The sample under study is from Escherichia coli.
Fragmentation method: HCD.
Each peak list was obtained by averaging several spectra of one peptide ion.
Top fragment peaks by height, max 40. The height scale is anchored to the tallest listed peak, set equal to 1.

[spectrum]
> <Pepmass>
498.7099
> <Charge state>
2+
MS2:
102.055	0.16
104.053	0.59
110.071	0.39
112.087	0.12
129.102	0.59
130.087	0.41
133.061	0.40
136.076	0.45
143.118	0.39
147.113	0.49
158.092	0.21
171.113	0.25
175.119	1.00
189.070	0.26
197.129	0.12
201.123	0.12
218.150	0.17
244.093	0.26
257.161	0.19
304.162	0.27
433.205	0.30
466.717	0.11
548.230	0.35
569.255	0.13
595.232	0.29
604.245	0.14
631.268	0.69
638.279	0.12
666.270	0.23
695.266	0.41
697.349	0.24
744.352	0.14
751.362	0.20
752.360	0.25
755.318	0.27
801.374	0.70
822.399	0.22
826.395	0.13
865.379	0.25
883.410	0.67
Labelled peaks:
175.119: y1
304.162: y2
433.205: y3
548.230: y4
695.266: y5
865.379: y7
189.070: b2
158.092: y1-NH3
631.268: y5-CH4SO
744.352: y6-CH4SO
801.374: y7-CH4SO
466.717: parent-CH4SO^2
102.055: immonium E
104.053: immonium M
112.087: immonium R-NH3
Best candidate: MGIM(+15.99)DEER (99%)
PTMs: oxidation on M4
Formula: C38H65N11O16S2
Bonds covered: 7 of 7
Protein: Malate synthase G (glcB, P37330)
Species: Escherichia coli